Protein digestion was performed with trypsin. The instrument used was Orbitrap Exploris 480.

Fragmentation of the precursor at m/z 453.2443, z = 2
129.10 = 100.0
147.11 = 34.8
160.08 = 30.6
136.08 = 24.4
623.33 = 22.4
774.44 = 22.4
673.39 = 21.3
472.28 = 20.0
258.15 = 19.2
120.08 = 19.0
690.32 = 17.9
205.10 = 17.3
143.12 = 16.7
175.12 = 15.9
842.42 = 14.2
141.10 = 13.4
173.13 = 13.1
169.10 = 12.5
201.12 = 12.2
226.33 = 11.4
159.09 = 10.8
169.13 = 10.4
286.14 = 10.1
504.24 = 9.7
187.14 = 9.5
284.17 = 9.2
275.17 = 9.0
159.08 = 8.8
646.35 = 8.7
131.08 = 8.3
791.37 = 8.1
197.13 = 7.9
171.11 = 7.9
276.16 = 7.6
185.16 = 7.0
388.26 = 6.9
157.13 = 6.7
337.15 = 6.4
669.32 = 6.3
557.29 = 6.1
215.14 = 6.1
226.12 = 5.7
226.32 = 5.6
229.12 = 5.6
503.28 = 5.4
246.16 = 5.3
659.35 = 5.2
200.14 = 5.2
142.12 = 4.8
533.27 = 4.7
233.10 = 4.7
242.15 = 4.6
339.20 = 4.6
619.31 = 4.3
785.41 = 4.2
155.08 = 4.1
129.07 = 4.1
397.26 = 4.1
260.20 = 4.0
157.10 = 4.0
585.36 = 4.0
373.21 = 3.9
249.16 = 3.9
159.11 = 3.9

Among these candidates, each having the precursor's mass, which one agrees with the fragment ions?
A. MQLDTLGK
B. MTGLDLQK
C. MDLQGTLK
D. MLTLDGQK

Answer: B, MTGLDLQK. The b and y ions that match come to 2 for A, 7 for B, 3 for C and 3 for D.

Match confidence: 90%
Fragment ions:
  147.11 y1
  275.17 y2
  388.26 y3
  503.28 y4
  673.39 y6
  774.44 y7
  233.10 b2
  129.10 y1-18
  258.15 y2-17
  205.10 a2